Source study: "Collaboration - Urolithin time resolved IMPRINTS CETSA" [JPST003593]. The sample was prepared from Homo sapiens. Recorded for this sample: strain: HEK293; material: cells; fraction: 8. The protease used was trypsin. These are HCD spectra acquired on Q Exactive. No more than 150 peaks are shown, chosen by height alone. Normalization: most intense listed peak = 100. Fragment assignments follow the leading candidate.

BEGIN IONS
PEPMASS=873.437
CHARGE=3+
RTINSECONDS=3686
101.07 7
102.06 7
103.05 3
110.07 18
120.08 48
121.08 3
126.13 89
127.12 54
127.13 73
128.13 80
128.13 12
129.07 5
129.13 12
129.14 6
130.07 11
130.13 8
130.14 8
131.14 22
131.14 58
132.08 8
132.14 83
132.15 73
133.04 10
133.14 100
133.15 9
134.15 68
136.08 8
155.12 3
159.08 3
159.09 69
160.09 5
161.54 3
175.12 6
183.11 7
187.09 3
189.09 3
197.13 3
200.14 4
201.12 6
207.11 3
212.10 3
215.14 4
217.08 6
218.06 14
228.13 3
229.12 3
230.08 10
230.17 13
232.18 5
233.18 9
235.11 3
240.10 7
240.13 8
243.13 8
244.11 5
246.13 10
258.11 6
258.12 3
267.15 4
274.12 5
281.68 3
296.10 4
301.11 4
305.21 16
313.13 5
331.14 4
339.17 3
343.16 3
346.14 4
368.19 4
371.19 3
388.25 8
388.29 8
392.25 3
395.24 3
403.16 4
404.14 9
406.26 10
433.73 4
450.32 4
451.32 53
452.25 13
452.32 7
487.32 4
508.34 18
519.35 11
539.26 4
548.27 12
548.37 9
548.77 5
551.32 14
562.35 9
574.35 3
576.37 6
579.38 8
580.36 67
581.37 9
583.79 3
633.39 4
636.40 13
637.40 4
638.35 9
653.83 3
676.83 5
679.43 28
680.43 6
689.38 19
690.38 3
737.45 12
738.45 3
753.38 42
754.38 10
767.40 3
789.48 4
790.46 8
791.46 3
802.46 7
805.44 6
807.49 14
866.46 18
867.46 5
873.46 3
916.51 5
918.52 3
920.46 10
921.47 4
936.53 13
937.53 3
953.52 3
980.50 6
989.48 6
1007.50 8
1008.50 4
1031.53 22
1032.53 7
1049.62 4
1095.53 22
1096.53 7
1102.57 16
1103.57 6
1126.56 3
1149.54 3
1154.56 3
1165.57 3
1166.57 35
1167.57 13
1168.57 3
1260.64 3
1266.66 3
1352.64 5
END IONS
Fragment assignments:
y1 +K(tmtpro)	451.32
y2 +E	580.36
y3 +V	679.43
y4 +Q	807.49
y5 +E	936.53
y6 +L	1049.62
y8 +GC(cam)	1266.66
b1 +(tmtpro)-M(ox)	452.25
b2 +V	551.32
b3 +S	638.35
b4 +D	753.38
b5 +I	866.46
b6 +N	980.50
b7 +N(deam)	1095.53
b8 +A	1166.57
b9 +W	1352.64
y2-H2O	562.35
y2-H2O++	281.68
y4-H2O	789.48
y4-NH3	790.46
y4-H2O++	395.24
y5-H2O	918.52
b2-CH4SO	487.32
b3-CH4SO	574.35
b4-CH4SO	689.38
b5-CH4SO	802.46
b6-CH4SO	916.51
b7-CH4SO	1031.53
b8-CH4SO	1102.57
b8-NH3	1149.54
IN-CO internal	200.14
DI-CO internal	201.12
LE-CO internal	215.14
GC(cam) internal	218.06
IN internal	228.13
DI internal	229.12
NN(deam) internal	230.08
EQ-H2O internal	240.10
LE internal	243.13
WG internal	244.11
C(cam)L-CO internal	246.13
EQ internal	258.11
AW internal	258.12
C(cam)L internal	274.12
NN(deam)A internal	301.11
GC(cam)L internal	331.14
DIN internal	343.16
LEQ internal	371.19
C(cam)LE internal	403.16
WGC(cam) internal	404.14
imm Q	101.07
imm E	102.06
imm C(cam)	133.04
imm W	159.09
whole tag	305.21
reporter	126.13
reporter	127.12
reporter	127.13
reporter	128.13
reporter	128.13
reporter	129.13
reporter	129.14
reporter	130.13
reporter	130.14
reporter	131.14
reporter	131.14
reporter	132.14
reporter	132.15
reporter	133.14
reporter	133.15
reporter	134.15
imm W isotope	160.09
y1 isotope	452.32
y2 isotope	581.37
y3 isotope	680.43
b4-CH4SO isotope	690.38
b4 isotope	754.38
y4-NH3 isotope	791.46
b5 isotope	867.46
y5 isotope	937.53
b7-CH4SO isotope	1032.53
b7 isotope	1096.53
b8-CH4SO isotope	1103.57
b8 isotope	1167.57
b8 2nd isotope	1168.57
Peptide call: (tmtpro)-M(ox)VSDINN(deam)AWGC(cam)LEQVEK(tmtpro)
Estimated confidence: 0.95
Mods: a TMTpro tag on the N-terminus, oxidation on M1, deamidation on N7, carbamidomethylation on C11 and a TMTpro tag on K17 | Theoretical neutral mass: 2617.3013 Da | Share of listed intensity explained: 78% | Bond coverage: 15 of 16 | Order not shown by the fragments: G10-C11